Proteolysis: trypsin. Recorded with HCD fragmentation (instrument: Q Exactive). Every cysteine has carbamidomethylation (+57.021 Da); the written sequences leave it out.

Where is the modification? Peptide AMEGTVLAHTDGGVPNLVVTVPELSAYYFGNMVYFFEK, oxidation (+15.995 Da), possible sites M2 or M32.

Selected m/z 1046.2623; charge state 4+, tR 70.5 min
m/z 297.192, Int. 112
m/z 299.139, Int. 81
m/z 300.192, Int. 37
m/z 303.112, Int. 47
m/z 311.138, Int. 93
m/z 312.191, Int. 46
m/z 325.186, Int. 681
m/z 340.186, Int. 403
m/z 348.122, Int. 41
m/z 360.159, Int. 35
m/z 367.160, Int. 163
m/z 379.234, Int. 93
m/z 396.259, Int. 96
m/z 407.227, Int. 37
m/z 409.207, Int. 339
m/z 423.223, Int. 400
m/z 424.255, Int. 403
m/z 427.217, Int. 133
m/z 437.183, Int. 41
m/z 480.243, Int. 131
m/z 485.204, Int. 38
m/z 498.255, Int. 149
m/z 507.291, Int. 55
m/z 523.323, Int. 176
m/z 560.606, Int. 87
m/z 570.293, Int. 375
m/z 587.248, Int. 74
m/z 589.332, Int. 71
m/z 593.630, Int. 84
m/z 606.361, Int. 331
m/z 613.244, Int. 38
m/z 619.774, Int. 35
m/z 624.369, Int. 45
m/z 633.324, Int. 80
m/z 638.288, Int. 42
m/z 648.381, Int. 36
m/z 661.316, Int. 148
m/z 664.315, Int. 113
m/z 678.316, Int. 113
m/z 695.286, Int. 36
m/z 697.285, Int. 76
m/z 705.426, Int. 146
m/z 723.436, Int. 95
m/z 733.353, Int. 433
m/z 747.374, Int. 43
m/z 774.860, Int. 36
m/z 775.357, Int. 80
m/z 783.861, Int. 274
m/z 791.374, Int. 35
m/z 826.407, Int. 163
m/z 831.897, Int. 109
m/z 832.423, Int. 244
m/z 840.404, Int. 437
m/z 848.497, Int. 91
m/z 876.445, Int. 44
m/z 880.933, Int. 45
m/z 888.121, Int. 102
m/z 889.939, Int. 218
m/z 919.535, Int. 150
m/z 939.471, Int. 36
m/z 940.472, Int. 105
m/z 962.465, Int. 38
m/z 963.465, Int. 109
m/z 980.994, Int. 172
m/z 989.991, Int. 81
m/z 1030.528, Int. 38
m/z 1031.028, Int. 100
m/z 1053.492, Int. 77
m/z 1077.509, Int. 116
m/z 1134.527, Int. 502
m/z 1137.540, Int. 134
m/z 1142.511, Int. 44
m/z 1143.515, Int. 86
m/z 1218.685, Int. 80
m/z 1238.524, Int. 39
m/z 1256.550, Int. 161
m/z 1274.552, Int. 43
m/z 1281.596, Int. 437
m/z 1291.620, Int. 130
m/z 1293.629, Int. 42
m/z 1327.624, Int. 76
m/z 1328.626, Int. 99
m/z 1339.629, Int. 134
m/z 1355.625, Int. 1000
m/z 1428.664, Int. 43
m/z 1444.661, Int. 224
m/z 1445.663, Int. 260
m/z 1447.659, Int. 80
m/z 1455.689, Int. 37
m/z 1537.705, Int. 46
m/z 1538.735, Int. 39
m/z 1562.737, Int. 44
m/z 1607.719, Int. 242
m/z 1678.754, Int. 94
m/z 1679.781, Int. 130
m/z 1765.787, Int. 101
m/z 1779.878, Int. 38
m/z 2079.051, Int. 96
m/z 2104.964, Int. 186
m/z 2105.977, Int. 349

Judged by b17 2+ at 840.404, y9 at 1134.527 and b14 at 1355.625, the fit is to M2 and not to M32. The modification is on M2: AM[+15.9949]EGTVLAHTDGGVPNLVVTVPELSAYYFGNMVYFFEK.

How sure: 99%
Explained peaks:
423.223,y3
570.293,y4
733.353,y5
832.423,y6
963.465,y7
1077.509,y8
1134.527,y9
1281.596,y10
1444.661,y11
1607.719,y12
1678.754,y13
1765.787,y14
2104.964,y17
348.122,b3
1142.511,b11
1256.550,b13
1355.625,b14
678.316,b14 2+
783.861,b16 2+
840.404,b17 2+
889.939,b18 2+
939.471,b19 2+
989.991,b20 2+
587.248,b6-H2O
619.774,b13-H2O 2+
1291.620,b14-CH4SO
774.860,b16-H2O 2+
775.357,b16-NH3 2+
831.897,b17-NH3 2+
880.933,b18-H2O 2+
980.994,b20-H2O 2+
1030.528,b21-H2O 2+
1031.028,b21-NH3 2+
1327.624,a14
300.192,int VVT
303.112,int GNM
311.138,int YF
325.186,int PNL
340.186,int PEL
424.255,int VPNL
427.217,int TVPE
485.204,int SAYY
498.255,int PELSA
523.323,int PNLVV
624.369,int PNLVVT
661.316,int PELSAY
1328.626,a14 M+1
1445.663,y11 M+1
2105.977,y17 M+1